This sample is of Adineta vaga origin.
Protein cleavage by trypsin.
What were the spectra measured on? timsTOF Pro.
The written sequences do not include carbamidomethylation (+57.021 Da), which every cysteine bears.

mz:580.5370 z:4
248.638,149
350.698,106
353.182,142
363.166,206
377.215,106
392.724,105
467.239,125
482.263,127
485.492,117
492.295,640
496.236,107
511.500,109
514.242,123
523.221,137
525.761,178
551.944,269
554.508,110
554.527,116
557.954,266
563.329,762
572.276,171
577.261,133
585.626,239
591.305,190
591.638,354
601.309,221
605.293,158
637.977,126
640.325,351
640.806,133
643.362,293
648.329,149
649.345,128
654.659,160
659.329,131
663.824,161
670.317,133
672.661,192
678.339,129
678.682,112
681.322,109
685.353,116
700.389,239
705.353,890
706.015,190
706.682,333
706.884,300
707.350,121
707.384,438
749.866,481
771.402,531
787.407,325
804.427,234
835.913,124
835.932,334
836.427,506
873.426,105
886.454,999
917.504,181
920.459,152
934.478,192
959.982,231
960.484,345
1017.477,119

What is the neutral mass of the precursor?
2318.119 Da, which is the difference m/z − 1.00728 multiplied by 4.

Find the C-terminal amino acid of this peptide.
R, that is, arginine.

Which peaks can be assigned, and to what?
563.329 -> y5 | 492.295 -> y4 | 771.402 -> y12²⁺ | 836.427 -> y13²⁺ 13C | 707.384 -> y11²⁺ 13C | 591.638 -> y14³⁺ 13C | 640.325 -> y15³⁺ | 960.484 -> y15²⁺ 13C | 835.932 -> y13²⁺ | 706.884 -> y11²⁺ | 700.389 -> y6 | 959.982 -> y15²⁺ | 363.166 -> internal TNF | 591.305 -> y14³⁺ | 678.339 -> y16³⁺ | 350.698 -> y6²⁺

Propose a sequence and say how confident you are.
1) ANTNFTEEQIREWHAGFLR [firm, 99%]

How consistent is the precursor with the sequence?
Error in ppm: -0.1 (calculated m/z 580.5371).

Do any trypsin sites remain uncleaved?
1, after R11.